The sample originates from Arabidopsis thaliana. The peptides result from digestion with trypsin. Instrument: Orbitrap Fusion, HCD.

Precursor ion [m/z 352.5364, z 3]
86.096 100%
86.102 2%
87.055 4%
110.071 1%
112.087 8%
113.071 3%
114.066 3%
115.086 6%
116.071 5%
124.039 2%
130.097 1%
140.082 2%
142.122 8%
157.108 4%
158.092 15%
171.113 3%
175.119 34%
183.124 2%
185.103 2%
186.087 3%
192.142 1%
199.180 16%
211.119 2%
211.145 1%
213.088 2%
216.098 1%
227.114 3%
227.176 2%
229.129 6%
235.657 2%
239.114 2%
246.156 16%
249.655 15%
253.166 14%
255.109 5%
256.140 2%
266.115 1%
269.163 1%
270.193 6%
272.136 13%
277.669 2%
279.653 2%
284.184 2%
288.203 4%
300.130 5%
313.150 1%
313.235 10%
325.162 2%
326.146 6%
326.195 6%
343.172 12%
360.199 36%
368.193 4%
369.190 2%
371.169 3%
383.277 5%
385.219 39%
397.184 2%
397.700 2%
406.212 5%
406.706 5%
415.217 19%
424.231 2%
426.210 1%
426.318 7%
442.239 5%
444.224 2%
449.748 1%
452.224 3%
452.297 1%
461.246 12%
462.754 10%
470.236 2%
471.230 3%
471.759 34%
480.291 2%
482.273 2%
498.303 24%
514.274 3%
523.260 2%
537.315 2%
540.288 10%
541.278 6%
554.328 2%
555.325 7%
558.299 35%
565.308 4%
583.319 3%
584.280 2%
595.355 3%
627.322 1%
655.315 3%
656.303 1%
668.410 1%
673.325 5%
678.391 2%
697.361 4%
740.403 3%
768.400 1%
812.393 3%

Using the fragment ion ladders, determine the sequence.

At charge 3+, a precursor m/z of 352.5364 gives a neutral mass of 1054.587 Da.

y series (read from the C-terminus; start 19.018, water plus a proton):
y1 175.119: +156.101 = R
y2 246.156: +71.037 = A
y3 360.199: +114.043 = N
y4 461.246: +101.047 = T
y5 558.299: +97.053 = P
y6 673.325: +115.026 = D
Beyond the last y ion, up to the whole peptide (MH+): 382.27 = a stretch of undetermined residues

b series read N-terminus first; origin at a proton (1.007):
b2 227.176: +226.169 = a gap consistent with L/I + L/I
b3 383.277: +156.101 = R
b4 498.303: +115.026 = D
b5 595.355: +97.052 = P

Sequence with mass gaps: [gap 226.169]RDPTNAR.

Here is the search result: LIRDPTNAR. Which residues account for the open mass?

226.169 Da is LI, whose residues add up to 226.168.
Its calculated mass is 1054.588 Da, and the precursor gives 1054.587.

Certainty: near certain, 99%
Annotation:
86.096 → imm. L/I
87.055 → imm. N
112.087 → imm. R-NH3
157.108 → y1-H2O
158.092 → y1-NH3
175.119 → y1
186.087 → int. NA
192.142 → b3^2
199.180 → a2
213.088 → int. DP
216.098 → int. TN
227.176 → b2
229.129 → y2-NH3
246.156 → y2
249.655 → b4^2
270.193 → int. IR
272.136 → int. RD
279.653 → y5^2
313.150 → int. PTN
343.172 → y3-NH3
360.199 → y3
369.190 → int. RDP
383.277 → b3
385.219 → int. IRD
406.212 → y7-H2O^2
406.706 → y7-NH3^2
415.217 → y7^2
444.224 → y4-NH3
461.246 → y4
462.754 → y8-H2O^2
470.236 → int. RDPT
471.759 → y8^2
480.291 → b4-H2O
482.273 → int. IRDP
498.303 → b4
540.288 → y5-H2O
541.278 → y5-NH3
558.299 → y5
595.355 → b5
655.315 → y6-H2O
656.303 → y6-NH3
673.325 → y6
678.391 → b6-H2O
812.393 → y7-NH3